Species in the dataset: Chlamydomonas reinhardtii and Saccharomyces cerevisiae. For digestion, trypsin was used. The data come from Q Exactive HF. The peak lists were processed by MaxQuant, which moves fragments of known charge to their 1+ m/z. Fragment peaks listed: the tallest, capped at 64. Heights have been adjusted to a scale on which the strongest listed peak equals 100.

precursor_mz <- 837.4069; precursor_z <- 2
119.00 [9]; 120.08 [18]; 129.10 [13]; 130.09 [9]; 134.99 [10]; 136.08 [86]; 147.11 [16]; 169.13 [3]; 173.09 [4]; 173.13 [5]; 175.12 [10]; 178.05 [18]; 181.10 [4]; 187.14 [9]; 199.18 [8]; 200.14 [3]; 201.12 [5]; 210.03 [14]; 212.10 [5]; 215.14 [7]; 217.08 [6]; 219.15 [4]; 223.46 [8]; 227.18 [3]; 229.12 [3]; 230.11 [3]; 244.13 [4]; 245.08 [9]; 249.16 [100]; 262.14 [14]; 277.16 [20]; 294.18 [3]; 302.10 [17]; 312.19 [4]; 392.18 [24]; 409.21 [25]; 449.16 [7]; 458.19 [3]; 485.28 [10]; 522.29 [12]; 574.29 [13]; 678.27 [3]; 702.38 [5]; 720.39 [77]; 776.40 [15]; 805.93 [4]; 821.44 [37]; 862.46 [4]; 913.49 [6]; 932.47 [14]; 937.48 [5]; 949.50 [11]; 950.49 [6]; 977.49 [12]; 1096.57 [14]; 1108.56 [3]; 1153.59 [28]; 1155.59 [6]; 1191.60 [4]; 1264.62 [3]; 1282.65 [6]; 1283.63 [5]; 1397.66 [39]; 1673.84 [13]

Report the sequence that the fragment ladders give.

The precursor ion at m/z 837.4069 carries charge 2+, so its neutral mass is 1672.799 Da.

y series, read from the C-terminus, starting from water plus a proton (19.018):
y1 147.11: +128.09 = K
y2 262.14: +115.03 = D
y3 409.21: +147.07 = F
y4 522.29: +113.08 = L/I
y6 720.39: +198.10 = tentatively P + T, order unknown
y7 821.44: +101.05 = T
y8 949.50: +128.06 = Q
y9 1096.57: +147.07 = F
y10 1153.59: +57.02 = G
y11 1282.65: +129.06 = E
y12 1397.66: +115.01 = D
MH+ - last y ion: 276.15 = tentatively L/I + Y, order unknown

b ions read from the N-terminal end; the starting point is a proton (1.007):
b2 277.16: +276.15 = tentatively L/I + Y, order unknown
b3 392.18: +115.02 = D

Combined: {276.15}DEGFQT{198.10}LFDK. These steps give only the mass of each gap. Leu and Ile weigh the same, so both are written L.

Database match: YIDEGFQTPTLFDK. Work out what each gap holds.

YI weighs 276.147, for the gap of 276.15.
PT weighs 198.100, for the gap of 198.10.
The whole peptide comes to 1672.798 Da, against 1672.799 measured.

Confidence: 99%
Explained peaks: y1 147.11, y2 262.14, y3 409.21, y4 522.29, y6 720.39, y7 821.44, y8 949.50, y9 1096.57, y10 1153.59, y11 1282.65, y12 1397.66, b2 277.16, b3 392.18, y1-H2O 129.10, y1-NH3 130.09, y2-H2O 244.13, y6-H2O 702.38, y8-NH3 932.47, y11-H2O 1264.62, a2 249.16, int. TL-CO 187.14, int. ID-CO 201.12, int. QT-H2O 212.10, int. TL 215.14, int. DE-CO 217.08, int. ID 229.12, int. QT 230.11, int. DE 245.08, int. PTL-H2O 294.18, int. DEG 302.10, int. PTL 312.19, int. PTLFD 574.29, immonium F 120.08, immonium Y 136.08